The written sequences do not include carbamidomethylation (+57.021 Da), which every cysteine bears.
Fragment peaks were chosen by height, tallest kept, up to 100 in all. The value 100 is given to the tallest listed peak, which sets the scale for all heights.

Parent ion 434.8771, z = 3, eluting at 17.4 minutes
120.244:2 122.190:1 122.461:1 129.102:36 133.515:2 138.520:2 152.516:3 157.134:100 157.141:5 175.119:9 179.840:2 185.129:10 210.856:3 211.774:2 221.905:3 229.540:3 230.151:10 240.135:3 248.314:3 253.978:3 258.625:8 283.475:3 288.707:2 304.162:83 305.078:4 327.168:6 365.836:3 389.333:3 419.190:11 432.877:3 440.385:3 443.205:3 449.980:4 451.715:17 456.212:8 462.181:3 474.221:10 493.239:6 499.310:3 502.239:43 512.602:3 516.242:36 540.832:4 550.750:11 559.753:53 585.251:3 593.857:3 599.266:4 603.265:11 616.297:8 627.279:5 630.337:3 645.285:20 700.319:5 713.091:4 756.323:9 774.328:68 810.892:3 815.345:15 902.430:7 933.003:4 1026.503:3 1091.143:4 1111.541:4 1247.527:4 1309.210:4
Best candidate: AIDTKEEPDER 99%
Modified residues: none
Molecular formula: C53H87N15O23
Theoretical neutral mass: 1301.6099 Da
Mass error: -0.3 ppm
Explained intensity: 72%
Bonds covered: 10 of 10
Taxon: Dehalococcoides mccartyi
Identified fragments: a2+ at 157.134, y2+ at 304.162, y6+ at 774.328, y9++ at 559.753, y8++ at 502.239, y4+ at 516.242, y5+ at 645.285, y7++ at 451.715, y3+ at 419.190, y9-H2O++ at 550.750, int. DTKE at 474.221, int. TK at 230.151, b2+ at 185.129, y1+ at 175.119, y6-H2O+ at 756.323, y4++ at 258.625, y10++ at 616.297, y7+ at 902.430, y8-H2O++ at 493.239, y5-H2O+ at 627.279, y7-NH3++ at 443.205

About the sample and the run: Sample organism: Dehalococcoides mccartyi CBDB1. Urea lysis with freeze/thaw and sonication, DTT/IAA, trypsin digestion, C18 desalting; acetyl-lysine peptides enriched with PTMScan antibody beads; nanoLC C18 100 min gradient, Orbitrap Fusion or Q Exactive HF, HCD data-dependent acquisition. Sample details: strain: CBDB1; material: cells; medium: carbonate-buffered synthetic medium with acetate, hydrogen and 1,2,3-trichlorobenzene. The digestion used trypsin.